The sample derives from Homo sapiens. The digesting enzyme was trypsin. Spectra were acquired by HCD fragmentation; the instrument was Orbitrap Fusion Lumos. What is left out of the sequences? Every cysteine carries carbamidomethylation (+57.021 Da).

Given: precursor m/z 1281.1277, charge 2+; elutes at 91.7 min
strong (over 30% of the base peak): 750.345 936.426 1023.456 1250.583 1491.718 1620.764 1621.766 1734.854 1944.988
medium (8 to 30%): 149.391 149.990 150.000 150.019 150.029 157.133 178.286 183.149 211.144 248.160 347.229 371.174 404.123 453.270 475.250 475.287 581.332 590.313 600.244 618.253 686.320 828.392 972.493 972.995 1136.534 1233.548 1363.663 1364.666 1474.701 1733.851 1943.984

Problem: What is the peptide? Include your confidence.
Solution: ALSEGCPLLEQLNISWCDQVTK
Est. probability: 0.99

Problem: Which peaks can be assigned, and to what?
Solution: {"a_2": 157.133, "int PL-CO": 183.149, "int PL": 211.144, "y_2": 248.160, "y_3": 347.229, "int CPL": 371.174, "int CDQ": 404.123, "int PLLE": 453.270, "y_4": 475.287, "int PLLEQ": 581.332, "y_5": 590.313, "b_6-H2O": 600.244, "b_6": 618.253, "y_6": 750.345, "b_8": 828.392, "y_7": 936.426, "y_16(2+)": 972.493, "y_16(2+) M+1": 972.995, "y_8": 1023.456, "y_9": 1136.534, "y_10-NH3": 1233.548, "y_10": 1250.583, "y_11": 1363.663, "y_11 M+1": 1364.666, "y_12-NH3": 1474.701, "y_12": 1491.718, "y_13": 1620.764, "y_13 M+1": 1621.766, "y_14": 1733.851, "y_14 M+1": 1734.854, "y_16": 1943.984, "y_16 M+1": 1944.988}

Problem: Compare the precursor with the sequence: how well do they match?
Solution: The calculated value is m/z 1281.1224, and the resulting error is +4.2 ppm.

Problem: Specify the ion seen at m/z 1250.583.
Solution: The m/z 1250.583 peak is y_10, meaning the last 10 residues (NISWCDQVTK), charge 1+.

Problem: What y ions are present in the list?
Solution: y2, y3, y4, y5, y6, y7, y8, y9, y10, y11, y12, y13, y14 and y16.